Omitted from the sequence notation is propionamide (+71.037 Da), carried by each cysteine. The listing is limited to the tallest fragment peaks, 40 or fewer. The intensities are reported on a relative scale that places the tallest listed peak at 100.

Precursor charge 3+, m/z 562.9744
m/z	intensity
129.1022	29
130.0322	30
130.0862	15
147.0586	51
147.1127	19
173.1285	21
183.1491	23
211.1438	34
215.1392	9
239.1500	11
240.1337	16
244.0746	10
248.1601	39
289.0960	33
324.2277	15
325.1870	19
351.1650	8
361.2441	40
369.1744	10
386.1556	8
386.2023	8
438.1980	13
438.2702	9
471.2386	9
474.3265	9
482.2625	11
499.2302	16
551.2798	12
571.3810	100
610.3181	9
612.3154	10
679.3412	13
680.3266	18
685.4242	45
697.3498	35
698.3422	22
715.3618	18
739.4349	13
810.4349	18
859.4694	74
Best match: QKELESICNPIITK (99%)
Modified residues: only the fixed ones
Elemental formula: C73H127N19O24S
Share of listed intensity explained: 74%
Bonds covered: 9 of 13
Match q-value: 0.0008
Species: Acyrthosiphon pisum
Neutral mass: 1685.901 Da
Residues whose order the peaks leave open: Q1-E3, L4-S6
Peak labels:
mz,ion
571.3810,y5
859.4694,y7
685.4242,y6
361.2441,y3
248.1601,y2
697.3498,b6-18
211.1438,int(PI)
289.0960,int(CN)
129.1022,y1-18
183.1491,int(PI-28)
147.1127,y1
325.1870,int(NPI)
810.4349,b7-18
715.3618,b6
240.1337,b2-17
499.2302,int(ICNP)
324.2277,int(PII)
130.0862,y1-17
482.2625,b4-17
239.1500,b2-18
369.1744,b3-17
474.3265,y4
438.2702,int(NPII)
215.1392,int(IT)
610.3181,b5-18
386.2023,b3

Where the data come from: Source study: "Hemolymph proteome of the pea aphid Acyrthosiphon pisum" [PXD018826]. The sample material stems from Acyrthosiphon pisum. Sample conditions: strain: LL01; material: hemolymph; extract: hemolymph supernatant, 2D gel spot, trypsin digest; fraction: 2D gel spot 7. The enzyme used for digestion was trypsin. Acquisition instrument: Q Exactive.